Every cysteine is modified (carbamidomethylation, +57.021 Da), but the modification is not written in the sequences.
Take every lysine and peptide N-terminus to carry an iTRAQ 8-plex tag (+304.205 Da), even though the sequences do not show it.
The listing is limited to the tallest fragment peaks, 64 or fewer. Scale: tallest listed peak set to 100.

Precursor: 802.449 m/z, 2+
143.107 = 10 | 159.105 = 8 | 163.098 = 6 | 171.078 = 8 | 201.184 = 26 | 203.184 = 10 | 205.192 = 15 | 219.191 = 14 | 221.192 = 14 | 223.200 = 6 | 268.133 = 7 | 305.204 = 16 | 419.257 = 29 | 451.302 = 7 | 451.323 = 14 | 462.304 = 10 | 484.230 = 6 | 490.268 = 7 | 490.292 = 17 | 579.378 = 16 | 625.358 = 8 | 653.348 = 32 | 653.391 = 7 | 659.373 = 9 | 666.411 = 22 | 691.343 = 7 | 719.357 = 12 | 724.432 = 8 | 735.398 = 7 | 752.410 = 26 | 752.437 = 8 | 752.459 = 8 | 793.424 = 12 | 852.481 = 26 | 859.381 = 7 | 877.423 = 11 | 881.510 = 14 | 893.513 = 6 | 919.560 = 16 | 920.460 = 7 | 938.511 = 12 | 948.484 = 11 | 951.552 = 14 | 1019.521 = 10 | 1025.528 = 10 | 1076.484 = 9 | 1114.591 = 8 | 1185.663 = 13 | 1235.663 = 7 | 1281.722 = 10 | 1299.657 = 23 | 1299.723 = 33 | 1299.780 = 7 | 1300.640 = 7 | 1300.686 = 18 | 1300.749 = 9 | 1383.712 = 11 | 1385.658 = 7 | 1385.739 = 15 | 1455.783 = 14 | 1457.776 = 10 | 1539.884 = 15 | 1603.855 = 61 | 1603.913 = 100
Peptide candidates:
* NAYVWSQK - very high, 99%
Mods: only the fixed ones
Formula: C60[13C]14H114N18[15N]2O19
Theoretical neutral mass: 1602.8980 Da
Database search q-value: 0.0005
Neutral mass: 1602.883 Da
Labelled peaks: b1 (419.257) | y1 (451.323) | a2 (462.304) | b2 (490.292) | y2 (579.378) | a3 (625.358) | b3 (653.348) | y3 (666.411) | a4 (724.432) | b4-17 (735.398) | b4 (752.437) | y4 (852.481) | b5 (938.511) | y5 (951.552) | b6 (1025.528) | y7 (1185.663) | precursor (1603.913)

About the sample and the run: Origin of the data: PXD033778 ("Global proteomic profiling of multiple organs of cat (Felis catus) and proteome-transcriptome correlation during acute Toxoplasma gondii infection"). In terms of species, the sample is from Felis catus. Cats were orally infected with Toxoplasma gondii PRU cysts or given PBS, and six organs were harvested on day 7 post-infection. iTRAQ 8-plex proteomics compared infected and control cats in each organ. Recorded for this sample: time: 7 days post-infection. Digest: trypsin. Note that the instrument was TripleTOF 5600.